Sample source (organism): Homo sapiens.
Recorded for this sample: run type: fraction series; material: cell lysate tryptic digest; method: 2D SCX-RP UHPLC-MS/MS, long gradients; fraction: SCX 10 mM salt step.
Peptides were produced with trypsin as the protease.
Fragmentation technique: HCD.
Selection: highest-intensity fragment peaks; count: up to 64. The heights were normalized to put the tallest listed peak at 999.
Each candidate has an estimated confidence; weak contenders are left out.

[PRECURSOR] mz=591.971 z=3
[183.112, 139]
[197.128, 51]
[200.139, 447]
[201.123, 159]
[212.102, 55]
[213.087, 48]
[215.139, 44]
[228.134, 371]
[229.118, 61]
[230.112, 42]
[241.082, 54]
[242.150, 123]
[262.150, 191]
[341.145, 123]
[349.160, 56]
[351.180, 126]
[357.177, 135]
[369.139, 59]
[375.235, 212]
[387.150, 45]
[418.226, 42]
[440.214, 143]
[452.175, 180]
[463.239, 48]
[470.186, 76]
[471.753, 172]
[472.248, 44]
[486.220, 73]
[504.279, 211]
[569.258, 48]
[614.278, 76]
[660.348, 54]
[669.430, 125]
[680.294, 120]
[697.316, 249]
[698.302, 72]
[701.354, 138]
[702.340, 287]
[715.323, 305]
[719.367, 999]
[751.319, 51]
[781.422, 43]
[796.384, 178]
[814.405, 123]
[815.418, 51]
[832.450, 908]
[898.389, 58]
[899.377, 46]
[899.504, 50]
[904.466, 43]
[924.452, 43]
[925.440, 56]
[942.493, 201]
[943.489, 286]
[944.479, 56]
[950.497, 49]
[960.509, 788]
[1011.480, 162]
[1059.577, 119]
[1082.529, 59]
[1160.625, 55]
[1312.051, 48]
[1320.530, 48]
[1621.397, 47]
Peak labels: 183.112 [int(TV-H2O)] | 200.139 [a2] | 201.123 [int(TV)] | 212.102 [int(QT-H2O)] | 228.134 [b2] | 230.112 [int(QT)] | 242.150 [int(QL)] | 262.150 [y2] | 351.180 [y6-H2O^2+] | 357.177 [b3] | 369.139 [int(Q[+0.9840]EQ-H2O)] | 375.235 [y3] | 387.150 [int(Q[+0.9840]EQ)] | 471.753 [y8-H2O^2+] | 472.248 [y8-NH3^2+] | 486.220 [b4] | 504.279 [y4] | 614.278 [b5] | 697.316 [b6-H2O] | 698.302 [b6-NH3] | 701.354 [y6-H2O] | 702.340 [y6-NH3] | 715.323 [b6] | 719.367 [y6] | 796.384 [b7-H2O] | 815.418 [y7-NH3] | 832.450 [y7] | 942.493 [y8-H2O] | 943.489 [y8-NH3] | 960.509 [y8] | 1059.577 [y9] | 1160.625 [y10]
First choice: NLQ[+0.9840]EQTVQLQSELSR
Estimated confidence: 0.60
Runners-up: N[+0.9840]LQEQTVQLQSELSR (0.40)
Taxon: Homo sapiens; Precursor neutral mass: 1772.891 Da